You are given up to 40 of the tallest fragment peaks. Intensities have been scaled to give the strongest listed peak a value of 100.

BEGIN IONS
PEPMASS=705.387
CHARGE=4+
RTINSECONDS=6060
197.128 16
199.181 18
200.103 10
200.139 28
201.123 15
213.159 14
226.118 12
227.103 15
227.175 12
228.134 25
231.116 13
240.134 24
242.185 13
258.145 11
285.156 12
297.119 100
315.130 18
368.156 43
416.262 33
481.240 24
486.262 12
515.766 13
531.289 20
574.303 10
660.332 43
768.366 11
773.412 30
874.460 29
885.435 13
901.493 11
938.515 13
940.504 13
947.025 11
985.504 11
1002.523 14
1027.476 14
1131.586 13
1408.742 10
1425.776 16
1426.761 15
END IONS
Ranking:
1. EGQALVAEKPELKPVVQQTLEDLQR - 0.90
Calculated mass: 2817.5236 Da
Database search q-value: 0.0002
Order not fixed by the main ion series: E1-Q3, A4-K9, P10-K13, P14-Q17, L23-R25
Fragment ions:
297.119: b3-H2O
368.156: b4-H2O
660.332: y5
416.262: y3
773.412: y6
874.460: y7
200.139: int(VQ-CO)
228.134: int(VQ)
481.240: b5-H2O
240.134: int(EK-H2O)
531.289: y4
315.130: b3
197.128: int(PV)
1425.776: y12
227.103: int(PE)
1002.523: y8
213.159: int(LV)
242.185: int(LK)
938.515: y16-NH3++
985.504: y8-NH3
947.025: y16++
258.145: int(EK)
1408.742: y12-NH3
200.103: int(QA)

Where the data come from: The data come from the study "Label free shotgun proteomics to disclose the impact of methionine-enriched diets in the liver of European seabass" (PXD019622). The sample was sourced from Dicentrarchus labrax. Experimental condition: material: liver; time: 85 days of feeding. The protease here was trypsin. What were the spectra measured on? Q Exactive.